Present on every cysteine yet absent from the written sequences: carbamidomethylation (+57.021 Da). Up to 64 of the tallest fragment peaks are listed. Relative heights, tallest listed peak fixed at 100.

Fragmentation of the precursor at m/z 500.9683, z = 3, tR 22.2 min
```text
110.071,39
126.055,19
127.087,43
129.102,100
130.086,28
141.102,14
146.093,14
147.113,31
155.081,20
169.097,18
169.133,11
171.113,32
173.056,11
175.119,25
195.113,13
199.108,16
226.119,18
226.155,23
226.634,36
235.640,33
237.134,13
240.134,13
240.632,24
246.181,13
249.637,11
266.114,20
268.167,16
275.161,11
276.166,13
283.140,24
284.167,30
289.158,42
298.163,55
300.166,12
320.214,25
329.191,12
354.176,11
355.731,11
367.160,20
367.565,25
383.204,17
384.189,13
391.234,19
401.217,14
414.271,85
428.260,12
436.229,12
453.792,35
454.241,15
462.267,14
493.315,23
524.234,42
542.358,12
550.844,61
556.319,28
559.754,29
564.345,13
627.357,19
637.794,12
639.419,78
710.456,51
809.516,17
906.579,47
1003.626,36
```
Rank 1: (+43.01)-QKTPPPVAPKPAVK, 99%
Theoretical neutral mass: 1499.8824 Da | Mass error: +0.4 ppm | Explained intensity: 61% | Protein: Synaptopodin-2 (SYNPO2, Q9UMS6) | Position in protein: 753-766 | Species: Homo sapiens | Measured neutral mass: 1499.883 Da | Order not fixed by the main ion series: Q1-K2, P6-V7, P9-K10, P11-A12
Fragment matches: 129.102 = y1-H2O, 414.271 = y4, 639.419 = y6, 550.844 = y11++, 298.163 = b5++, 710.456 = y7, 906.579 = y9, 289.158 = b5-H2O++, 1003.626 = y10, 453.792 = y9++, 171.113 = internal VA, 147.113 = y1, 130.086 = y1-NH3, 320.214 = y6++, 367.565 = y11+++, 240.632 = b4-H2O++, 283.140 = b2-NH3, 226.155 = internal PK, 493.315 = internal PVAPK, 391.234 = internal PPPV, 169.097 = internal AP, 383.204 = b3-H2O, 268.167 = internal PVA, 199.108 = internal TP, 401.217 = b3, 141.102 = internal AP-CO, 246.181 = y2, 195.113 = internal PP, 384.189 = b3-NH3, 300.166 = b2, 355.731 = y7++, 249.637 = b4++

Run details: The biological source of the sample is Homo sapiens. The sample: material: saphenous vein tissue; clinical group: normal saphenous vein; extract: 4 M guanidine hydrochloride extract. Proteolytic enzyme: trypsin. Peptides were fragmented with HCD.